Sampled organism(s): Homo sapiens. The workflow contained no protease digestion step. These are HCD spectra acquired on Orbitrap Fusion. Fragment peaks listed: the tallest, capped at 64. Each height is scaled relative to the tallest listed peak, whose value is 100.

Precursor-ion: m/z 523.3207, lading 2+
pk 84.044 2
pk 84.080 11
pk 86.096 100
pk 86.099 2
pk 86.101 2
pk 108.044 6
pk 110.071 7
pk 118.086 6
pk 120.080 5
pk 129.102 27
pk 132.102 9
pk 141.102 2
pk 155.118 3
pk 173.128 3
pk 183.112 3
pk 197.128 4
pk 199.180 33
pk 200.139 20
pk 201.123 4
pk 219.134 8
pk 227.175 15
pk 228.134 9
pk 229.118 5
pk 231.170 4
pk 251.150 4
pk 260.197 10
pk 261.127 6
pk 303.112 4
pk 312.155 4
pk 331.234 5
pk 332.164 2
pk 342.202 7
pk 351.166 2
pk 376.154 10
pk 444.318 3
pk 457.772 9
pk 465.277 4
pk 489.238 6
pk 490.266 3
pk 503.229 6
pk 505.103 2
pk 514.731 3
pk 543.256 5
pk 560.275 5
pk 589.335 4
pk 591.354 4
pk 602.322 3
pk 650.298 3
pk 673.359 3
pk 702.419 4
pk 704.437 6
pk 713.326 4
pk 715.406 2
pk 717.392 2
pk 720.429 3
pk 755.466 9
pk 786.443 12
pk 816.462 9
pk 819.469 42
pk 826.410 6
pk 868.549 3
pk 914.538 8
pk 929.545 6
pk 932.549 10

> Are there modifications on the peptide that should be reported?
Yes, the peptide is modified: oxidation on M5.

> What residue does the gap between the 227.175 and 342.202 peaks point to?
Subtraction gives 115.027, which matches the residue mass of aspartate (D) (115.027).

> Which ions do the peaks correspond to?
132.102 [y1] | 260.197 [y2] | 331.234 [y3] | 444.318 [y4] | 591.354 [y5] | 704.437 [y6] | 819.469 [y7] | 932.549 [y8] | 227.175 [b2] | 342.202 [b3] | 602.322 [b5] | 715.406 [b6] | 786.443 [b7] | 914.538 [b8] | 457.772 [b8^2] | 755.466 [y7-CH4SO] | 868.549 [y8-CH4SO] | 199.180 [a2] | 200.139 [AK internal] | 201.123 [LD-CO internal] | 229.118 [LD internal] | 261.127 [LM[Oxidation] internal] | 332.164 [M[Oxidation]IA internal] | 376.154 [DLM[Oxidation] internal] | 489.238 [LDLM[Oxidation] internal] | 84.080 [K-NH3 immonium] | 86.096 [L/I immonium]

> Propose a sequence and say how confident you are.
LLDLM[Oxidation]IAKI - very high

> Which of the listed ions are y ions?
y1, y2, y3, y4, y5, y6, y7 and y8.

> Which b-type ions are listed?
b2, b3, b5, b6, b7 and b8.

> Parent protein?
Ataxin-10 (ATXN10, Q9UBB4), residues 246 to 254.